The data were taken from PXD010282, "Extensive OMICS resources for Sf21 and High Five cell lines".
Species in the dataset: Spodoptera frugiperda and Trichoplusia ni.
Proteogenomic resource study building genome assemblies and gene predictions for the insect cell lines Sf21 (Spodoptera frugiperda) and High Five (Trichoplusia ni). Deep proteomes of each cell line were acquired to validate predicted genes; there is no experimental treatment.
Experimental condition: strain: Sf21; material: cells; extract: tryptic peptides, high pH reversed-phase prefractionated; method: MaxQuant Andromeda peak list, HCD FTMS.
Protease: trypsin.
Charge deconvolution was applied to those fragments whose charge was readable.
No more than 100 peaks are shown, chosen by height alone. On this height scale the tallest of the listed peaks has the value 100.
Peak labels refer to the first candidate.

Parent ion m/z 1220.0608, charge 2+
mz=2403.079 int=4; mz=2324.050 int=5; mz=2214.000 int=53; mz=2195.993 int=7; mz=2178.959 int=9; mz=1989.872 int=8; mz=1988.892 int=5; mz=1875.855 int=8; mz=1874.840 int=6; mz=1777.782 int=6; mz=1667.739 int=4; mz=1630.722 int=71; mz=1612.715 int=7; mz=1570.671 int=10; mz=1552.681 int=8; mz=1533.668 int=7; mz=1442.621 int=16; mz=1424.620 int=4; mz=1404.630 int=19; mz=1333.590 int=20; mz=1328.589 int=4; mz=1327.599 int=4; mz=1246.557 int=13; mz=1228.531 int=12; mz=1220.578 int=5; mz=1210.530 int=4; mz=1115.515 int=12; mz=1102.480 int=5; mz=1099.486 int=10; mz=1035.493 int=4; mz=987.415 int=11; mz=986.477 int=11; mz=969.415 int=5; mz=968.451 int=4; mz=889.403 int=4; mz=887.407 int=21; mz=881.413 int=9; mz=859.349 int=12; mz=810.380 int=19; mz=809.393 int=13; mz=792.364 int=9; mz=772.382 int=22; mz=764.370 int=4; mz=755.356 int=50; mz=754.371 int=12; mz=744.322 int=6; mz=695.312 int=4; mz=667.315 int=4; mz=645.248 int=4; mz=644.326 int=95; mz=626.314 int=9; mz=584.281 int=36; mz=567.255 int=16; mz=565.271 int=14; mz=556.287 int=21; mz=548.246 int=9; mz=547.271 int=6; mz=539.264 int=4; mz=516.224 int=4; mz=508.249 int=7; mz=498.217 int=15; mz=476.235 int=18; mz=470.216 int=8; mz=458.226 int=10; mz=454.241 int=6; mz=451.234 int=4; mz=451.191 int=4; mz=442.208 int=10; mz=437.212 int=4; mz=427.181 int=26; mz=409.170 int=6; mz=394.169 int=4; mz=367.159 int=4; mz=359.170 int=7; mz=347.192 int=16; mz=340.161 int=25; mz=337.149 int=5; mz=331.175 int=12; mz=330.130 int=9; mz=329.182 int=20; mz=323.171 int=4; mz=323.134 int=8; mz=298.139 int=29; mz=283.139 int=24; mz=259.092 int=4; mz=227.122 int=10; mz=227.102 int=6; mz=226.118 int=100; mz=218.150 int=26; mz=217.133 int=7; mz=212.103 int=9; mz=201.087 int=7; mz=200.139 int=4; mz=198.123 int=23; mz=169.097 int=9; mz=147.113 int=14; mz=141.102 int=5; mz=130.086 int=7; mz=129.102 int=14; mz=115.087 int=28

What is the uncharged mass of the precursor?
In daltons, 2438.107, from (m/z − 1.00728) × 2.

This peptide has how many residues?
It has 23 residues.

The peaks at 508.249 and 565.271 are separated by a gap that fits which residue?
The match is glycine (G): gap 57.022, residue mass 57.021.

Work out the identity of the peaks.
* 226.118 = b2
* 644.326 = y6
* 1630.722 = y15
* 2214.000 = y21
* 755.356 = y7-NH3
* 584.281 = internal-PQGGPF
* 298.139 = internal-PEA
* 427.181 = internal-PAEE
* 218.150 = y2
* 340.161 = internal-PQGG
* 283.139 = internal-PQG
* 198.123 = a2
* 772.382 = y7
* 887.407 = y8
* 1333.590 = y12
* 329.182 = y3-H2O
* 1404.630 = y13
* 476.235 = y4
* 347.192 = y3
* 498.217 = internal-PAEEA
* 565.271 = b6
* 147.113 = y1
* 129.102 = y1-H2O
* 809.393 = b8
* 1246.557 = y11
* 754.371 = y7-H2O
* 1115.515 = y10
* 986.477 = y9
* 227.122 = b2 M+1
* 458.226 = y4-H2O
* 792.364 = b8-NH3
* 169.097 = internal-PA
* 212.103 = internal-GGP
* 626.314 = y6-H2O
* 330.130 = internal-AEE
* 548.246 = b6-NH3
* 1875.855 = y17 M+1
* 130.086 = y1-NH3
* 359.170 = internal-GGPF
* 201.087 = internal-EA
* 2195.993 = y21-H2O
* 508.249 = b5
* 1533.668 = y14
* 1612.715 = y15-H2O
* 547.271 = y5
* 227.102 = internal-PE
* 1777.782 = y16
* 1874.840 = y17
* 2324.050 = y22-H2O
* 1988.892 = y19
* 141.102 = internal-PA-CO
* 259.092 = internal-EE
* 889.403 = y16^2+
* 1035.493 = b10
* 323.171 = b3
* 451.234 = b4
* 1667.739 = b16
* 200.139 = y2-H2O
* 437.212 = internal-PQGGP

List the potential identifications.
PQPQGGPFPEASMEVDQPAEEAK, 0.99

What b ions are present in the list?
b2, b3, b4, b5, b6, b8, b10 and b16.

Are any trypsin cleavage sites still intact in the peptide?
No.